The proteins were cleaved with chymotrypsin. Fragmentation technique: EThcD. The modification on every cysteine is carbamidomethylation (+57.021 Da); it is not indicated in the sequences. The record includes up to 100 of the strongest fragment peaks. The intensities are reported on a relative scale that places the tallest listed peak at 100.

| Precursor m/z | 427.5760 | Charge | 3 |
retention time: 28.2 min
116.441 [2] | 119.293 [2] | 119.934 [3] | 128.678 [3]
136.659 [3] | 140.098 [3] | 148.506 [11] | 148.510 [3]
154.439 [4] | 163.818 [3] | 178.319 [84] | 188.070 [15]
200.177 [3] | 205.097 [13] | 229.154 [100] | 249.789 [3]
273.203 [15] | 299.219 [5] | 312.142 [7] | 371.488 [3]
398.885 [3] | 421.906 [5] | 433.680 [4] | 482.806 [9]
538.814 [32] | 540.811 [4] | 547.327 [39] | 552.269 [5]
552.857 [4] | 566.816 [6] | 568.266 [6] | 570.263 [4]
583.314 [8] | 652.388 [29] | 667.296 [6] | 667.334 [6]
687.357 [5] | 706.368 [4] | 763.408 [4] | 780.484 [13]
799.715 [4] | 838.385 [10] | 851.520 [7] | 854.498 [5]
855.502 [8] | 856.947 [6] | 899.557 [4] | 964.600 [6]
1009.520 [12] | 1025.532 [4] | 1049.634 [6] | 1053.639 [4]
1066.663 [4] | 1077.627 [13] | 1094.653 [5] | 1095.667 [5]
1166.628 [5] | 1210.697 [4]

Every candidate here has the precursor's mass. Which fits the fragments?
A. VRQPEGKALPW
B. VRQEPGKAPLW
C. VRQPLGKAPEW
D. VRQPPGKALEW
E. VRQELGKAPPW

(D)

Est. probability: 0.99
Marked peaks: {"y1": 205.097, "y9": 1025.532, "z6": 687.357, "z9": 1009.520, "z10^2": 583.314, "b10^2": 538.814, "c2": 273.203, "c6": 652.388, "c7": 780.484, "c8": 851.520, "c9": 964.600, "c9^2": 482.806, "c10^2": 547.327, "z10+H": 1166.628}